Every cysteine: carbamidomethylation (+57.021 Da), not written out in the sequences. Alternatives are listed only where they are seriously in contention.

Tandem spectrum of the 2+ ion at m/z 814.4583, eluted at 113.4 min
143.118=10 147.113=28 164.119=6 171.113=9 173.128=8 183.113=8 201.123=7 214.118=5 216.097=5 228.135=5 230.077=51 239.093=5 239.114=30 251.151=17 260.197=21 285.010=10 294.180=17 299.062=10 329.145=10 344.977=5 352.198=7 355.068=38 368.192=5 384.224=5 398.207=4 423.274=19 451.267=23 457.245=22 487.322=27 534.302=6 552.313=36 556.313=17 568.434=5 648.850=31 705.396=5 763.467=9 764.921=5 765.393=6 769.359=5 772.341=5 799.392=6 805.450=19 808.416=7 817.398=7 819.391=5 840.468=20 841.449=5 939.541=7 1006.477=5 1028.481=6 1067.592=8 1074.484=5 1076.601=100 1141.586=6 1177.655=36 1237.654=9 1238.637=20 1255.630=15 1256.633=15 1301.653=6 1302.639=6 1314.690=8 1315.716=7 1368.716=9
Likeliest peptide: VTLHTPTDYIGGILK
Certainty: 99%
Molecular formula: C75H122N18O22
Calculated monoisotopic mass: 1626.8981 Da
Intensity explained: 59%
Backbone bonds with an ion: 10 of 14
Protein: Elongation factor 4 (lepA, P60930)
Protein positions: 408-422
Taxon: Bdellovibrio bacteriovorus
Precursor neutral mass: 1626.902 Da
Fragment annotation:
143.118=10(internal-IG-CO) 147.113=28(y(1)) 164.119=6(unassigned) 171.113=9(internal-IG) 173.128=8(a(2)) 183.113=8(b(2)-H2O) 201.123=7(b(2)) 214.118=5(unassigned) 216.097=5(unassigned) 228.135=5(internal-IGG) 230.077=51(unassigned) 239.093=5(unassigned) 239.114=30(internal-HT) 251.151=17(internal-LH) 260.197=21(y(2)) 285.010=10(unassigned) 294.180=17(unassigned) 299.062=10(unassigned) 329.145=10(unassigned) 344.977=5(unassigned) 352.198=7(internal-TLH) 355.068=38(unassigned) 368.192=5(unassigned) 384.224=5(unassigned) 398.207=4(unassigned) 423.274=19(a(4)) 451.267=23(b(4)) 457.245=22(unassigned) 487.322=27(y(5)) 534.302=6(b(5)-H2O) 552.313=36(b(5)) 556.313=17(unassigned) 568.434=5(unassigned) 648.850=31(y(12)-H2O++) 705.396=5(y(13)-H2O++) 763.467=9(y(7)) 764.921=5(y(14)++) 765.393=6(unassigned) 769.359=5(unassigned) 772.341=5(unassigned) 799.392=6(unassigned) 805.450=19(p-H2O++) 808.416=7(unassigned) 817.398=7(unassigned) 819.391=5(unassigned) 840.468=20(unassigned) 841.449=5(unassigned) 939.541=7(unassigned) 1006.477=5(unassigned) 1028.481=6(unassigned) 1067.592=8(unassigned) 1074.484=5(unassigned) 1076.601=100(y(10)) 1141.586=6(b(10)) 1177.655=36(y(11)) 1237.654=9(unassigned) 1238.637=20(unassigned) 1255.630=15(b(12)) 1256.633=15(b(12) M+1) 1301.653=6(unassigned) 1302.639=6(unassigned) 1314.690=8(y(12)) 1315.716=7(unassigned) 1368.716=9(b(13))
Probable second peptide in the scan: DNVSM(+15.99)QVNAVVYFK (2+), giving b(2) (230.077), y(2) (294.180), b(3) (329.145), y(3) (457.245), y(4) (556.313), y(9) (1067.592), b(10) (1074.484), y(11) (1301.653)

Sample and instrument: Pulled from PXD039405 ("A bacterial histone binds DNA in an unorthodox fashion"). Experimental condition: organism: Bdellovibrio bacteriovorus; material: cells; extract: whole cell extract; method: Q Exactive, HCD, 120 min gradient. The digestion used trypsin. Fragmented using HCD.